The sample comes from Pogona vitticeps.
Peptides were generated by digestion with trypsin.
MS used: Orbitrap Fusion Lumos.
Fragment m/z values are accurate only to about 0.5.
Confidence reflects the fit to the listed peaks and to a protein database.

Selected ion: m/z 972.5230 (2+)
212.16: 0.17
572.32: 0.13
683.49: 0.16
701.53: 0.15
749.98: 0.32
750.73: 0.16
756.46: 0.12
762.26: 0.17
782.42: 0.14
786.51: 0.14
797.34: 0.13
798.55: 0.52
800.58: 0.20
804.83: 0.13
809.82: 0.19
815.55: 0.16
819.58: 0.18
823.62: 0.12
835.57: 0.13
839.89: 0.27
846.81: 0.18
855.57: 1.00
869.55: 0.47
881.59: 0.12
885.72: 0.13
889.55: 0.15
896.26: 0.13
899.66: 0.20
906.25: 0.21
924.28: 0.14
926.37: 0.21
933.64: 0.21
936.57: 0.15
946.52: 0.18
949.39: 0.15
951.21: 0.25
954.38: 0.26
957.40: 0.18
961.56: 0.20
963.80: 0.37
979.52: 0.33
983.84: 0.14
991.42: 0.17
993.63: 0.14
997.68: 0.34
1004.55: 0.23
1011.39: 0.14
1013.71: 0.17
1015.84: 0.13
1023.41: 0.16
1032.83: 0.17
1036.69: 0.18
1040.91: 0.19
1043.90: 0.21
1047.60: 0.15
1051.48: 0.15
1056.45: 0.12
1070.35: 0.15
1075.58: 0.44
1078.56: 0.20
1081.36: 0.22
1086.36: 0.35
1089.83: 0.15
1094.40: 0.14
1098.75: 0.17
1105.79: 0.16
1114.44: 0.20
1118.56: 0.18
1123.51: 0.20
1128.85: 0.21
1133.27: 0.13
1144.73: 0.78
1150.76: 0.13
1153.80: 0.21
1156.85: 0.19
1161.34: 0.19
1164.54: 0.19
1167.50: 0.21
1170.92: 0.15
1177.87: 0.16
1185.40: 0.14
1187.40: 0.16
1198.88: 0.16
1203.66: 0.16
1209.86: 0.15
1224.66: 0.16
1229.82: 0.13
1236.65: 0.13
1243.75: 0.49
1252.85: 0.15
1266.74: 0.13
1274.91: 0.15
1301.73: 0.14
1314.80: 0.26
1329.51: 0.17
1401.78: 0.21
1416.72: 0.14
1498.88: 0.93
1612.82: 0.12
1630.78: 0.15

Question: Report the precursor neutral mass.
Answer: 1943.031 Da, obtained as 2 × (m/z − 1.00728).

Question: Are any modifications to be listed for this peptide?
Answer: No.

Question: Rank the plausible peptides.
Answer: FSPNPSAVFQAPSRILNV
Assignment confidence: high

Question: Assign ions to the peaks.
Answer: y6 = 701.53, y7 = 798.55, y8 = 869.55, y9 = 997.68, y10 = 1144.73, y11 = 1243.75, y12 = 1314.80, y13 = 1401.78, y14 = 1498.88, y14++ = 749.98, y15 = 1612.82, y16++ = 855.57, b10 = 1075.58, b8-H2O = 782.42, a10 = 1047.60, y6-H2O or b7-H2O = 683.49, b8 or b15++ = 800.58, prec-H2O++ = 963.80

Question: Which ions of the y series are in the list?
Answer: y6, y7, y8, y9, y10, y11, y12, y13, y14, y15 and y16.

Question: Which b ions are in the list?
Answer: b10.

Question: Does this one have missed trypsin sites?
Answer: Total missed: 1 (after R14).

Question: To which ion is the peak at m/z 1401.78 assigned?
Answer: The annotation at m/z 1401.78 is y13, which stands for the last 13 residues (SAVFQAPSRILNV), charge 1+.